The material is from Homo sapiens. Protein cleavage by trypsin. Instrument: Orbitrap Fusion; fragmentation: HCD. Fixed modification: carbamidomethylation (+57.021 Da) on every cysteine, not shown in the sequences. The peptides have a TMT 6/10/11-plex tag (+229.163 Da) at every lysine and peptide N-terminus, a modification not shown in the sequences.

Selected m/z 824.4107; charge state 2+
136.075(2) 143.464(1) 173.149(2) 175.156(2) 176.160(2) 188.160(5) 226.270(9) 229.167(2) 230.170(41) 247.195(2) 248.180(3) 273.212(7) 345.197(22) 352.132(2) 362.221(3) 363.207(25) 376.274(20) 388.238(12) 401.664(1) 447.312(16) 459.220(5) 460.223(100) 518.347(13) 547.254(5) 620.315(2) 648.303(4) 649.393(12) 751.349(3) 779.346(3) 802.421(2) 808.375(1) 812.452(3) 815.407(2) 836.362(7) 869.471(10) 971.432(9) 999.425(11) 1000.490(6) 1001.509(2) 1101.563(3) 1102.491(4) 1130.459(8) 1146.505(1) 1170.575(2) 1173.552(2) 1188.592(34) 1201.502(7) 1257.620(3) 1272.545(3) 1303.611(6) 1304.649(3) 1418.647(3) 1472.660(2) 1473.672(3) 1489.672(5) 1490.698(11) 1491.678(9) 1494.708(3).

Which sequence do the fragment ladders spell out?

Since the precursor at m/z 824.4107 has charge 2+, its neutral mass is 1646.807 Da.

For the y series, read from the C-terminus and start from water plus a proton (19.018):
y1 376.274: +357.256 = K(+229.16)
y2 447.312: +71.038 = A
y3 518.347: +71.035 = A
y4 649.393: +131.046 = M
y5 812.452: +163.059 = Y
y6 869.471: +57.019 = G
y8 1101.563: +232.092 = possibly M + T (order not shown)
y9 1188.592: +87.029 = S
y10 1303.611: +115.019 = tentatively D
Final y -> MH+: 344.20 = D with the terminal +229.16

The b series is read from the N-terminus and starts from a proton (1.007):
b1 345.197: +344.190 = D with the terminal +229.16
b2 460.223: +115.026 = tentatively D
b3 547.254: +87.031 = S
b4 648.303: +101.049 = T
b5 779.346: +131.043 = M
b6 836.362: +57.016 = G
b7 999.425: +163.063 = Y
b8 1130.459: +131.034 = M
b9 1201.502: +71.043 = A
b10 1272.545: +71.043 = A
Spacing between the final b ion and MH+ minus water: 357.26 = K(+229.16)

Together the steps give D(115.026 Da)STMGYMAAK, with each open stretch written as its mass.

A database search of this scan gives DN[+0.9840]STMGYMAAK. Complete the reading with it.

The gap of 115.026 is N[+0.9840], calculated 115.027.
The whole peptide comes to 1646.805 Da, against 1646.807 measured.

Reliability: near certain
Matched peaks:
376.274 → y1 +K
447.312 → y2 +A
518.347 → y3 +A
649.393 → y4 +M
812.452 → y5 +Y
869.471 → y6 +G
1101.563 → y8 +TM
1188.592 → y9 +S
1303.611 → y10 +N[+0.9840]
345.197 → b1 +D
460.223 → b2 +N[+0.9840]
547.254 → b3 +S
648.303 → b4 +T
779.346 → b5 +M
836.362 → b6 +G
999.425 → b7 +Y
1130.459 → b8 +M
1201.502 → b9 +A
1272.545 → b10 +A
1170.575 → y9-H2O
751.349 → a5
971.432 → a7
815.407 → precursor-H2O 2+
352.132 → internal MGY
136.075 → immonium Y
230.170 → intact tag